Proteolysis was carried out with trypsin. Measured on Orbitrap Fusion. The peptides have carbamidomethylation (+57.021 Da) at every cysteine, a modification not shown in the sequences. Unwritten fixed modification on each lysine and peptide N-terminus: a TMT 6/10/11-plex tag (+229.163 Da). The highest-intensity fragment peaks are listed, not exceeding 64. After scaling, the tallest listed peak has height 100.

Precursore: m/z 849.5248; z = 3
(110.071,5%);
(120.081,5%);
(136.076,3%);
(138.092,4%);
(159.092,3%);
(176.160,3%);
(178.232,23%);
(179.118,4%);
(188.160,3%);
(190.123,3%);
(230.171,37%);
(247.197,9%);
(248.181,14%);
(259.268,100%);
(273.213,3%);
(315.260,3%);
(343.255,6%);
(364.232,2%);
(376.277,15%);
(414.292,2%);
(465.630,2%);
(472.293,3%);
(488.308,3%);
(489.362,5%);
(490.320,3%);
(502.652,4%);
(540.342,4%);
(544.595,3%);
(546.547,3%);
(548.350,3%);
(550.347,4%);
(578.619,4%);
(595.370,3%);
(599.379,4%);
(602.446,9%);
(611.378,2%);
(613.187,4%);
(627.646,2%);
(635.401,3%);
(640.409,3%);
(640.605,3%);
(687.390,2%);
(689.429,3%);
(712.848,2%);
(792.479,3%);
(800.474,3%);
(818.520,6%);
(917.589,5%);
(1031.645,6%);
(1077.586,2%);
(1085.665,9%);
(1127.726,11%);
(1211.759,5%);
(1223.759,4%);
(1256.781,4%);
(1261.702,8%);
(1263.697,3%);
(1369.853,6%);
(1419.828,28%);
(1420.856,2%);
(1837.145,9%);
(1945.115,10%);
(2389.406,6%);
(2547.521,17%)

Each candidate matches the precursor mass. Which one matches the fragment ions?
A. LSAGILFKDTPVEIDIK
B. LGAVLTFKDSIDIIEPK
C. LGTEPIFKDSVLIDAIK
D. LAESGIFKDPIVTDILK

D - LAESGIFKDPIVTDILK. Count of matched b and y ions: 3 for A, 3 for B, 3 for C and 12 for D.

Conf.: very likely, 90%
Marked peaks:
y1	376.277
y2	489.362
y3	602.446
y5	818.520
y6	917.589
y8	1127.726
b1	343.255
b2	414.292
b5	687.390
b6	800.474
b9	1419.828
b14	1945.115
a1	315.260
immonium F	120.081
tag ion	230.171